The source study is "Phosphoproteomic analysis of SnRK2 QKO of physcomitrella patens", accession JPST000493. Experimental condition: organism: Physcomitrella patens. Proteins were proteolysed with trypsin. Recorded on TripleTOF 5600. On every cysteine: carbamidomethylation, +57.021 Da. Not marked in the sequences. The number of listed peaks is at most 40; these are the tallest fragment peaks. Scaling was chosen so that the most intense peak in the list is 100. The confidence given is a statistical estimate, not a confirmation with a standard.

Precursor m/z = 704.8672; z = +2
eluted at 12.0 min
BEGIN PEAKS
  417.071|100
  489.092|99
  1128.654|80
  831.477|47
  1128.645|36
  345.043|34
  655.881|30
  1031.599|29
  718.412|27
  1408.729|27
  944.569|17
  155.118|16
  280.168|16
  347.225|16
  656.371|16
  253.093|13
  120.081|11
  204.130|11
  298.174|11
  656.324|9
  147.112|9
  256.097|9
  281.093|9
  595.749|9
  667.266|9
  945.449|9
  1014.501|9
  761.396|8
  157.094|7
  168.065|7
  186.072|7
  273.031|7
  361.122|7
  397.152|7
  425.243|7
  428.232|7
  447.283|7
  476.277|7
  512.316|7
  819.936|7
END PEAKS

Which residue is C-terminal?
Lysine, K.

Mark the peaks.
147.112 = y1 +K, 347.225 = y3 +SL, 476.277 = y4 +E, 718.412 = y6 +EL, 831.477 = y7 +L, 944.569 = y8 +I, 1031.599 = y9 +S, 1128.654 = y10 +P, 281.093 = b2 +S[Phospho]I, 280.168 = b3-98, 253.093 = a2, 655.881 = parent-98^2, 1408.729 = parent

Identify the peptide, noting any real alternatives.
S[Phospho]IPSILELESLK
Certainty: near certain, 99%
Other contenders: nothing close

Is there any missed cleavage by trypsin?
No missed cleavages.